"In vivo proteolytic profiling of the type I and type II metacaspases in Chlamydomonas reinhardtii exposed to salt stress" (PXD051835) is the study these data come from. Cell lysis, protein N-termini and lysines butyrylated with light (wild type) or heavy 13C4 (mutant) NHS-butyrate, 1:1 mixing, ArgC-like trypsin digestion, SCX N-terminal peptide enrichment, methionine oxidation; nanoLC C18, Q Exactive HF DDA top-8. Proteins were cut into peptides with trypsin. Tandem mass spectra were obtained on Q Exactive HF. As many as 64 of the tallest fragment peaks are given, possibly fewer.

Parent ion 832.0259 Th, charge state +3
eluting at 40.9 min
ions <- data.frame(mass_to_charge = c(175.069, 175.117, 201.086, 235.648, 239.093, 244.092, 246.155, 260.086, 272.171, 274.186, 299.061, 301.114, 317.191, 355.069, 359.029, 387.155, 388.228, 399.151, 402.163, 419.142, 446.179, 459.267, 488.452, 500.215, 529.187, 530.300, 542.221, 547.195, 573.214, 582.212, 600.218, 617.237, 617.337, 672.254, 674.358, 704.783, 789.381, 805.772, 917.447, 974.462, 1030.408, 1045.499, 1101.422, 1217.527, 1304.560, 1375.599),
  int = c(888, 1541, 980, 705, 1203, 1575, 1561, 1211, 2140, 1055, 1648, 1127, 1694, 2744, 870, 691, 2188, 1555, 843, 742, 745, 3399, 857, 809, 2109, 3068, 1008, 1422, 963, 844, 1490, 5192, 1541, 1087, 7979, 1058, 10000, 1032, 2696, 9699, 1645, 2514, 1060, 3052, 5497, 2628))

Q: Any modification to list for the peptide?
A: No modifications to list.

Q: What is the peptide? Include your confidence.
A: {"SSEDGAAAGSQSAASGDAGQDGSAAAAAR": "99%"}

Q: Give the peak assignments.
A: 175.069 b(2)+, 175.117 y(1)+, 244.092 int(QD), 246.155 y(2)+, 260.086 int(SGD), 301.114 int(GQD), 317.191 y(3)+, 388.228 y(4)+, 419.142 b(4)+, 459.267 y(5)+, 529.187 b(6)-H2O+, 530.300 y(6)+, 547.195 b(6)+, 600.218 b(7)-H2O+, 617.337 y(7)+, 674.358 y(8)+, 789.381 y(9)+, 917.447 y(10)+, 974.462 y(11)+, 1030.408 b(12)-H2O+, 1045.499 y(12)+, 1101.422 b(13)-H2O+, 1217.527 y(14)+, 1304.560 y(15)+, 1375.599 y(16)+

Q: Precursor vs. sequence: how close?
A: The theoretical value, m/z 832.0273, yields a relative error of -1.7 ppm.

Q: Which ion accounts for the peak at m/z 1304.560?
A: For m/z 1304.560, the assignment is y(15)+: the last 15 residues (SGDAGQDGSAAAAAR), charge 1+.